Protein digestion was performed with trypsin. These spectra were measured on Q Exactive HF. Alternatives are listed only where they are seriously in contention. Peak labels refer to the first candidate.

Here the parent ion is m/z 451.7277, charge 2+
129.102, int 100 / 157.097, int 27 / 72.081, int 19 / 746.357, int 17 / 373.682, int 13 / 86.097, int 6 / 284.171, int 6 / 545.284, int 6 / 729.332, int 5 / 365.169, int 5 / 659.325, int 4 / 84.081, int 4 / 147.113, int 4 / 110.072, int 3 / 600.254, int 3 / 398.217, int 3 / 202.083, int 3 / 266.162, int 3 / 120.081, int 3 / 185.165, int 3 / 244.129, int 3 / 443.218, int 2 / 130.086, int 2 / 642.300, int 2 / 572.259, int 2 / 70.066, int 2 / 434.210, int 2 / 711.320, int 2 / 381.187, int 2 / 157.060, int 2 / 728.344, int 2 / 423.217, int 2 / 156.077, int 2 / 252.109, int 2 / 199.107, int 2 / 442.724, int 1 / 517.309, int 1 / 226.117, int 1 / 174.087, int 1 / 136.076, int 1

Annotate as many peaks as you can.
147.113 is y_1, 284.171 is y_2, 398.217 is y_3, 545.284 is y_4, 659.325 is y_5, 746.357 is y_6, 373.682 is y_6(2+), 423.217 is y_7(2+), 157.097 is b_2, 244.129 is b_3, 130.086 is y_1-17, 266.162 is y_2-18, 381.187 is y_3-17, 642.300 is y_5-17, 728.344 is y_6-18, 729.332 is y_6-17, 365.169 is y_6-17(2+), 226.117 is b_3-18, 129.102 is a_2, 442.724 is prec-18(2+), 443.218 is prec-17(2+), 174.087 is int(SN-28), 202.083 is int(SN), 252.109 is int(NH), 72.081 is imm(V), 84.081 is imm(K-17), 110.072 is imm(H), 120.081 is imm(F)

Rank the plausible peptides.
GVSNFNHK
Conf.: 99%
Close rivals: none